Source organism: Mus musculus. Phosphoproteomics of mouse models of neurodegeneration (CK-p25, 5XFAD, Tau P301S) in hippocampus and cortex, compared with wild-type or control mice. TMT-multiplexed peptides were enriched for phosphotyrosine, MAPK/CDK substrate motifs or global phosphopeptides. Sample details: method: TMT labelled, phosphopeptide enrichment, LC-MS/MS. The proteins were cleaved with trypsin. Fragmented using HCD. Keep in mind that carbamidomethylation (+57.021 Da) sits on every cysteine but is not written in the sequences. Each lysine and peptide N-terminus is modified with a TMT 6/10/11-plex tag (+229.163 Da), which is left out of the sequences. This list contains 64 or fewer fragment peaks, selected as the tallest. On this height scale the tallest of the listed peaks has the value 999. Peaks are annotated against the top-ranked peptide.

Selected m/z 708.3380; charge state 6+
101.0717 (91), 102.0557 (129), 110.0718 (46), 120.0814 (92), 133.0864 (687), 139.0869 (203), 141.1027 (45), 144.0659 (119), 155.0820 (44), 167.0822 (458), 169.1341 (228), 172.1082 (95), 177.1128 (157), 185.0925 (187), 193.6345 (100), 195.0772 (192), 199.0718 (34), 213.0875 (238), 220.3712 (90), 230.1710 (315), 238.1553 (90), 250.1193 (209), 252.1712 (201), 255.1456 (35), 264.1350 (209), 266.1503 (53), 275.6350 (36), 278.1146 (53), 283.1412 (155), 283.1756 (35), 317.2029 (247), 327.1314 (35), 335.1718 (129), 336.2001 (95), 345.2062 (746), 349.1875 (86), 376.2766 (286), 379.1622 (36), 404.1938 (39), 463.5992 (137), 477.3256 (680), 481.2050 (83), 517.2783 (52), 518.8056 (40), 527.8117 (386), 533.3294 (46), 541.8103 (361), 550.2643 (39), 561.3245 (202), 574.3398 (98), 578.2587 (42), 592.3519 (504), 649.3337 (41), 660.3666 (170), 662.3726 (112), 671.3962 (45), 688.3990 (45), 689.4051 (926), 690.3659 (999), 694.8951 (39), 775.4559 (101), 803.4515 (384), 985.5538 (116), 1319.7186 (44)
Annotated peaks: 376.2766 [y1], 477.3256 [y2], 592.3519 [y3], 689.4051 [y4], 345.2062 [y4^2+], 317.2029 [b1], 561.3245 [b3], 690.3659 [b4], 803.4515 [b5], 574.3398 [y3-H2O], 671.3962 [y4-H2O], 336.2001 [y4-H2O^2+], 985.5538 [b7-H3PO4], 533.3294 [a3], 662.3726 [a4], 775.4559 [a5], 155.0820 [internal-PG], 167.0822 [internal-PS-H2O], 185.0925 [internal-PS], 213.0875 [internal-PD], 266.1503 [internal-PPA], 283.1412 [internal-PGQ], 101.0717 [imm. Q], 102.0557 [imm. E], 120.0814 [imm. F], 230.1710 [whole tag]
Peptide matches:
1. SPFEIIS(+79.97)PPAS(+79.97)PPEM(+15.99)TGQRVPSAPGQES(+79.97)PVPDTK, probability 60%
2. SPFEIIS(+79.97)PPASPPEM(+15.99)TGQRVPS(+79.97)APGQES(+79.97)PVPDTK, probability 10%
3. SPFEIIS(+79.97)PPAS(+79.97)PPEM(+15.99)TGQRVPS(+79.97)APGQESPVPDTK, probability 10%
4. SPFEIIS(+79.97)PPASPPEM(+15.99)T(+79.97)GQRVPSAPGQES(+79.97)PVPDTK, probability 5%
Localization is not certain.
From protein: Microtubule-associated protein 1A (Map1a, Q9QYR6); Protein positions: 1762-1795; Protein's organism: Mus musculus; Measured neutral mass: 4243.984 Da